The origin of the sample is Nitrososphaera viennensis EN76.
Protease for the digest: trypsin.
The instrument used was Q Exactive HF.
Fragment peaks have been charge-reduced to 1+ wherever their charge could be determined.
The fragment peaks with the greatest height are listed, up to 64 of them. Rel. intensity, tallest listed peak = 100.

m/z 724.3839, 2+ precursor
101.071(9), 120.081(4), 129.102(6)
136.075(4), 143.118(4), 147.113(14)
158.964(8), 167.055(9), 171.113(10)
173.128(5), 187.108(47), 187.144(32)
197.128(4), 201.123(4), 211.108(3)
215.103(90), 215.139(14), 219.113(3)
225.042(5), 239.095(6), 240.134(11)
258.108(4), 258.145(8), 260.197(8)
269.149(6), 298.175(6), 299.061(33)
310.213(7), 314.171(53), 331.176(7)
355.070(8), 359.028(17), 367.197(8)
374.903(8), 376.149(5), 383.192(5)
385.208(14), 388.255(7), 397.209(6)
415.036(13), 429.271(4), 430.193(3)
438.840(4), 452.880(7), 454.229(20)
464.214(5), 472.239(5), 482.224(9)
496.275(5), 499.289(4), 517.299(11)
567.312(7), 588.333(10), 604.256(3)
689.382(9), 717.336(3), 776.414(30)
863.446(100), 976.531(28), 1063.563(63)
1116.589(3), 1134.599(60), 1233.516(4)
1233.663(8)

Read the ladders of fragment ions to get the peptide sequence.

At charge 2+, a precursor m/z of 724.3839 gives a neutral mass of 1446.753 Da.

y ladder, starting at 19.018 for water plus a proton, read from the C-terminus:
y1 147.113: +128.095 = K
y2 260.197: +113.084 = L/I
y3 388.255: +128.058 = Q
y4 517.299: +129.044 = E
y5 588.333: +71.034 = A
y6 689.382: +101.049 = T
y7 776.414: +87.032 = S
y8 863.446: +87.032 = S
y9 976.531: +113.085 = L/I
y10 1063.563: +87.032 = S
y11 1134.599: +71.036 = A
y12 1233.663: +99.064 = V
Intact peptide (MH+) less the final y ion: 214.10 = a gap that could be D + V

The b-ion series, read from the N-terminus, with a start of 1.007 (one proton):
b2 215.103: +214.096 = a gap that could be D + V
b3 314.171: +99.068 = V
b4 385.208: +71.037 = A
b5 472.239: +87.031 = S

The steps fix <214.096>VASLSSTAEQLK, where a mass stands for residues that they leave open. Leu and Ile weigh the same, so both are written L.

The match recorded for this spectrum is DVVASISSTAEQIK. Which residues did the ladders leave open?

214.096: DV, 214.095 by calculation
Peptide mass: 1446.757 Da (calculated).

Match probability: 99%
Ions assigned:
147.11 → y1 +K
260.20 → y2 +I
388.26 → y3 +Q
517.30 → y4 +E
588.33 → y5 +A
689.38 → y6 +T
776.41 → y7 +S
863.45 → y8 +S
976.53 → y9 +I
1063.56 → y10 +S
1134.60 → y11 +A
1233.66 → y12 +V
215.10 → b2 +DV
314.17 → b3 +V
385.21 → b4 +A
472.24 → b5 +S
129.10 → y1-H2O
499.29 → y4-H2O
1116.59 → y11-H2O
367.20 → b4-H2O
454.23 → b5-H2O
567.31 → b6-H2O
187.11 → a2
143.12 → internal VA-CO
171.11 → internal VA
173.13 → internal SI-CO
201.12 → internal SI
240.13 → internal VAS-H2O
258.11 → internal EQ
258.15 → internal VAS
430.19 → internal TAEQ
101.07 → imm Q